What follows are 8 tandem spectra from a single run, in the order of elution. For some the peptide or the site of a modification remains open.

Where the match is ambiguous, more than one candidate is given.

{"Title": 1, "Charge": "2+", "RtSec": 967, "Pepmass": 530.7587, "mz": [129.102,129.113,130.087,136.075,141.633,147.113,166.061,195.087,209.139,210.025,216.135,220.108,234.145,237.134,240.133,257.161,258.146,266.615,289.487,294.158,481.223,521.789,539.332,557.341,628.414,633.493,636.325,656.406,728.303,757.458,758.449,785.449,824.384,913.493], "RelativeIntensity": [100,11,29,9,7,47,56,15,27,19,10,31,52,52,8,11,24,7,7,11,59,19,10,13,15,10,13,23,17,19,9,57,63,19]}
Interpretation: VHGMSSLDSK
Confidence in the match: firm
Chemical formula: C43H73N13O16S
Mass error: +0.9 ppm
Matched intensity: 54%
Order taken from the database: S5-D8
Fragment ions:
m/z 129.102: y1-H2O
m/z 130.087: y1-NH3
m/z 147.113: y1
m/z 195.087: internal-HG
m/z 209.139: a2
m/z 216.135: y2-H2O
m/z 234.145: y2
m/z 237.134: b2
m/z 294.158: b3
m/z 481.223: y9²⁺
m/z 636.325: y6
m/z 824.384: y8

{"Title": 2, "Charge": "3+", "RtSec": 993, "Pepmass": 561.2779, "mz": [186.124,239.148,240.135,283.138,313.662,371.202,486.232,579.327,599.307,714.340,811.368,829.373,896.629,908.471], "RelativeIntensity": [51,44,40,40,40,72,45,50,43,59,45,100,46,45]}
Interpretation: KQPANSNLDDIDSHK
Confidence in the match: good
Chemical formula: C69H112N22O27
Mass error: +3.1 ppm
Matched intensity: 73%
Order taken from the database: K1-S6, N7-L8, S13-K15
Fragment ions:
m/z 239.148: b2-H2O
m/z 240.135: b2-NH3
m/z 283.138: internal-PAN
m/z 313.662: b6²⁺
m/z 371.202: y3
m/z 486.232: y4
m/z 599.307: y5
m/z 714.340: y6
m/z 811.368: y7-H2O
m/z 829.373: y7

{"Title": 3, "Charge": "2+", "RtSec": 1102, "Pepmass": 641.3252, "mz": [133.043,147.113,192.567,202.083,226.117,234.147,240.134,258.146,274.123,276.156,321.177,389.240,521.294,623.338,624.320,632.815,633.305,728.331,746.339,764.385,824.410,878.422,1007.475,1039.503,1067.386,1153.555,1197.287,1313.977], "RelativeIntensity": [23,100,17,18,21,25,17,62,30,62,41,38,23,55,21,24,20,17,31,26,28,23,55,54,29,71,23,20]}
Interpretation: KNNTSNSFLEK
Confidence in the match: firm
Chemical formula: C54H88N16O20
Mass error: -0.2 ppm
Matched intensity: 60%
Order taken from the database: N3-T4, S5-N6
Fragment ions:
m/z 147.113: y1
m/z 202.083: internal-SN
m/z 226.117: b2-NH3
m/z 258.146: y2-H2O
m/z 276.156: y2
m/z 389.240: y3
m/z 623.338: y5
m/z 632.815: prec-NH3²⁺
m/z 728.331: b7-H2O
m/z 746.339: b7
m/z 824.410: y7
m/z 1039.503: y9
m/z 1153.555: y10

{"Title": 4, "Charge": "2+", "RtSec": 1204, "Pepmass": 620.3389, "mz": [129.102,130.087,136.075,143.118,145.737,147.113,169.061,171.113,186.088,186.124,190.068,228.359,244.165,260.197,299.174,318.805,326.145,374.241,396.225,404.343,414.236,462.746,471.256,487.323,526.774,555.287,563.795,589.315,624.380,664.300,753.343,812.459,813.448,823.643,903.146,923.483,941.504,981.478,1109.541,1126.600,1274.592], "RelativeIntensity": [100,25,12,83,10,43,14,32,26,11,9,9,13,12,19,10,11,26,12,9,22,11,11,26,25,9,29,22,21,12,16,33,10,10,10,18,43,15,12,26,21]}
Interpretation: IGQESTHINIK
Confidence in the match: firm
Chemical formula: C53H90N16O18
Mass error: +1.1 ppm
Matched intensity: 74%
Order taken from the database: S5-T6
Fragment ions:
m/z 129.102: y1-H2O
m/z 130.087: y1-NH3
m/z 143.118: a2
m/z 147.113: y1
m/z 171.113: b2
m/z 186.088: internal-GQ
m/z 260.197: y2
m/z 299.174: b3
m/z 326.145: internal-STH
m/z 374.241: y3
m/z 462.746: y8-NH3²⁺
m/z 471.256: y8²⁺
m/z 487.323: y4
m/z 526.774: y9-NH3²⁺
m/z 555.287: y10-NH3²⁺
m/z 563.795: y10²⁺
m/z 624.380: y5
m/z 753.343: b7
m/z 812.459: y7
m/z 923.483: y8-H2O
m/z 941.504: y8
m/z 1109.541: y10-NH3
m/z 1126.600: y10

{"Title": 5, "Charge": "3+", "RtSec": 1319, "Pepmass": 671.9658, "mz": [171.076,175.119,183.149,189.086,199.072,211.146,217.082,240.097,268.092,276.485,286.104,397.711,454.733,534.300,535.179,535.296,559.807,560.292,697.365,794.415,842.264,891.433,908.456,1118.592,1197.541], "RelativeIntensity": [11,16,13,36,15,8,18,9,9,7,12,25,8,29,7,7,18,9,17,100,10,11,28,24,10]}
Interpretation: DTSTNDM[+15.9949]DPLNPYGSSKR
Confidence in the match: good
Chemical formula: C81H128N24O34S
Mass error: +0.5 ppm
Matched intensity: 83%
Order taken from the database: D1-T2, S3-D8, P9-L10, G14-K17
Fragment ions:
m/z 175.119: y1
m/z 183.149: internal-PL-CO
m/z 189.086: a2
m/z 199.072: b2-H2O
m/z 211.146: internal-PL
m/z 217.082: b2
m/z 286.104: b3-H2O
m/z 397.711: y7²⁺
m/z 454.733: y8²⁺
m/z 534.300: y5
m/z 559.807: y10²⁺
m/z 697.365: y6
m/z 794.415: y7
m/z 891.433: y8-NH3
m/z 908.456: y8
m/z 1118.592: y10

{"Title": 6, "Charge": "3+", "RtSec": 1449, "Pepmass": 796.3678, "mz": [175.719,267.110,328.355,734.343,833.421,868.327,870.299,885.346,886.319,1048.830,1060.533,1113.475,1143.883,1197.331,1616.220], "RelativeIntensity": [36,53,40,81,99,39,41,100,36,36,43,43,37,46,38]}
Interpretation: EHTSNSDNVQQSGGIVNMNVEK
Confidence in the match: tentative
Fragment ions:
m/z 267.110: b2
m/z 734.343: y6
m/z 833.421: y7
m/z 885.346: b8
m/z 1060.533: y10

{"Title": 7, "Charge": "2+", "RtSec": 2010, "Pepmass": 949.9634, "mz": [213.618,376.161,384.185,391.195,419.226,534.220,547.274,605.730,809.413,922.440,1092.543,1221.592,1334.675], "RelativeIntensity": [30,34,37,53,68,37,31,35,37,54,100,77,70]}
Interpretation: LSNSYLEAVNNFQNASK
Confidence in the match: good
Chemical formula: C82H127N23O29
Mass error: -2.5 ppm
Matched intensity: 66%
Order taken from the database: L1-Y5, A8-V9, N10-Q13, N14-K17
Fragment ions:
m/z 376.161: internal-NNF
m/z 384.185: b4-H2O
m/z 419.226: y4
m/z 922.440: y8
m/z 1092.543: y10
m/z 1221.592: y11
m/z 1334.675: y12

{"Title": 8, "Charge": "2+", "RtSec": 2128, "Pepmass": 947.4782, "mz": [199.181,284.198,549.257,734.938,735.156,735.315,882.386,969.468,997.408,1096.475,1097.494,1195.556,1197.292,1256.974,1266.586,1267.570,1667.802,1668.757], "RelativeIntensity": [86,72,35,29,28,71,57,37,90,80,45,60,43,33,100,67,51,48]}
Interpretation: IIGASSVAVVDFGEDSAEK
Confidence in the match: firm
Chemical formula: C82H132N20O31
Mass error: +2.7 ppm
Matched intensity: 68%
Order taken from the database: A4-V7, G13-E14, D15-K19
Fragment ions:
m/z 199.181: a2
m/z 284.198: b3
m/z 549.257: y5
m/z 735.315: y7
m/z 882.386: y8
m/z 997.408: y9
m/z 1096.475: y10
m/z 1195.556: y11
m/z 1266.586: y12
m/z 1667.802: y17

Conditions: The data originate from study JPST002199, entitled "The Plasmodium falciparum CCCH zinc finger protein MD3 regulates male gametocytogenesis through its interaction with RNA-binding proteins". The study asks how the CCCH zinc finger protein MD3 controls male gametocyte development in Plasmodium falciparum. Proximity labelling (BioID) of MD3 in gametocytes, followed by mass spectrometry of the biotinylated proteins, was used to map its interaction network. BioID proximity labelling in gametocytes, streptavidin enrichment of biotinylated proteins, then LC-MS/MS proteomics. Conditions of this sample: organism: Plasmodium falciparum. The enzyme used for digestion was trypsin. Peptides were fragmented with HCD.